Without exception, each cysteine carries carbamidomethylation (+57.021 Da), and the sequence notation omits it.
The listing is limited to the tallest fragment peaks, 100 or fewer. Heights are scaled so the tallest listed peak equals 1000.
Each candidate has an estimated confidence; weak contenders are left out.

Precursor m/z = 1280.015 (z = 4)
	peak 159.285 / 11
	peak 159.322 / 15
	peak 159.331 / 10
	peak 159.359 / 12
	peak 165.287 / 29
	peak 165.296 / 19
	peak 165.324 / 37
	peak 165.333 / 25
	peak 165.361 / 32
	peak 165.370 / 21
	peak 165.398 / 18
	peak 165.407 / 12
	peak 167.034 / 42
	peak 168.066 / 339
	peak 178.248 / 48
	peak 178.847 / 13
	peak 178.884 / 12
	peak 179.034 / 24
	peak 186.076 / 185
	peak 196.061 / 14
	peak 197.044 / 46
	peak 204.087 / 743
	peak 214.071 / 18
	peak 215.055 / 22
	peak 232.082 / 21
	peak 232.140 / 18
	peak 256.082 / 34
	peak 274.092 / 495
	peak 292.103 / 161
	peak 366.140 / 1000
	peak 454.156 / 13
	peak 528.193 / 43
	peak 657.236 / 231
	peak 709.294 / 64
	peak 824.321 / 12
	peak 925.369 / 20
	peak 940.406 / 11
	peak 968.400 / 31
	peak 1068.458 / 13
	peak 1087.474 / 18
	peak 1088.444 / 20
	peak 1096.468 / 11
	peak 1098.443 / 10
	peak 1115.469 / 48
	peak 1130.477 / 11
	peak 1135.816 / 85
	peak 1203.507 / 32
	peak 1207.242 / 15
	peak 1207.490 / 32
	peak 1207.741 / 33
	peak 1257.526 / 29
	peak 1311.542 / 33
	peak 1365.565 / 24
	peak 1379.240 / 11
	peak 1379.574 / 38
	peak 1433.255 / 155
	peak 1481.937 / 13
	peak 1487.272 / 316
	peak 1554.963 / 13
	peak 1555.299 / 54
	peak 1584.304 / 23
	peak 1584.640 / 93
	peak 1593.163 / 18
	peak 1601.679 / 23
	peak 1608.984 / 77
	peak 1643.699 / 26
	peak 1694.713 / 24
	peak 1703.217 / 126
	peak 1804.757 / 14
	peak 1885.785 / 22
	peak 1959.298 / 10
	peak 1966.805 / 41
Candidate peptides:
1) GGNSNGALCHFPFLYNNHN(HexNAc4Hex5NeuAc1)YTDCTSEGR via the M+1 peak, good
Modified residues: an N-glycan of composition HexNAc4Hex5NeuAc1 on N19 | Chemical formula: C208H311N47O99S2 | Calculated monoisotopic mass: 5115.0188 Da | Explained intensity: 71% | Bond coverage: 6 of 27 | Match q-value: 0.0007 | Species: Homo sapiens | Precursor neutral mass: 5116.031 Da (M+1 peak) | Residues the ladder does not order: G1-H10, P12-Y20, C23-E26, G27-R28
Peaks accounted for:
| m/z | ion |
|---|---|
| 168.07 | ox HexNAc-2H2O |
| 186.08 | ox HexNAc-H2O |
| 204.09 | ox HexNAc |
| 232.14 | y(2) |
| 274.09 | ox NeuAc-H2O |
| 292.10 | ox NeuAc |
| 366.14 | ox HexHexNAc |
| 528.19 | ox Hex2HexNAc |
| 657.24 | ox HexHexNAcNeuAc |
| 709.29 | y(6) |
| 824.32 | y(7) |
| 925.37 | y(8) |
| 940.41 | a(10) |
| 968.40 | b(10) |
| 1087.47 | a(11) |
| 1098.44 | b(11)-NH3 |
| 1115.47 | b(11) |
| 1135.82 | Y1^3+ |
| 1203.51 | Y2^3+ |
| 1257.53 | y(20)-H2O^2+ |
| 1311.54 | Y4^3+ |
| 1365.57 | Y5^3+ |
| 1601.68 | Y0^2+ |
| 1703.22 | Y1^2+ |
| 1804.76 | Y2^2+ |
| 1885.79 | Y3^2+ |
| 1966.81 | Y4^2+ |

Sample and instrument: Material from Homo sapiens was analysed. Experimental condition: material: blood plasma IgG; clinical group: healthy control. Enzyme: trypsin. Run on Orbitrap Fusion Lumos, fragmented with HCD.